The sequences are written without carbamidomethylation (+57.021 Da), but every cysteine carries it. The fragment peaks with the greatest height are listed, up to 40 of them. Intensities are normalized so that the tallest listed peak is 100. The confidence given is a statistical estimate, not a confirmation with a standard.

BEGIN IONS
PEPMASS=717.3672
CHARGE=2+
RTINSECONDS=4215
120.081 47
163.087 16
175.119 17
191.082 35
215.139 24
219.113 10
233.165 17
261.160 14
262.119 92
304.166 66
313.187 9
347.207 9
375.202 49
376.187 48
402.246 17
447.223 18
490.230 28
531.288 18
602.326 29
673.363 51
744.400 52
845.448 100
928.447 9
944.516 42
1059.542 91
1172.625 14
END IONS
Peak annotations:
m/z 175.119: y_1 +R
m/z 402.246: y_3 +NI
m/z 531.288: y_4 +E
m/z 602.326: y_5 +A
m/z 673.363: y_6 +A
m/z 744.400: y_7 +A
m/z 845.448: y_8 +T
m/z 944.516: y_9 +V
m/z 1059.542: y_10 +D
m/z 1172.625: y_11 +I
m/z 262.119: b_2 +(+43.01)-AF
m/z 375.202: b_3 +I
m/z 490.230: b_4 +D
m/z 347.207: a_3
m/z 233.165: int. FI-CO
m/z 261.160: int. FI
m/z 376.187: int. FID
m/z 120.081: Imm-F
Leading candidate: (+43.01)-AFIDVTAAAENIR, 90%
Chemical formula: C62H100N18O21 | Calculated monoisotopic mass: 1432.7310 Da | Error: -7.8 ppm | Intensity explained: 80% | Cleavages seen: 10 of 12 | From protein: Integrin alpha-6 (ITGA6, P23229) | Observed mass: 1432.720 Da | Order taken from the database: A1-F2, N11-I12

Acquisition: The sample is from Homo sapiens. Sample conditions: clinical group: histologically normal; time: adult; material: CD4+ T cells; extract: basic reversed-phase peptide fractionation; method: basic reversed-phase fractionation, LTQ Orbitrap Elite; fraction: 12. Enzyme: trypsin. Precursor fragmentation: HCD.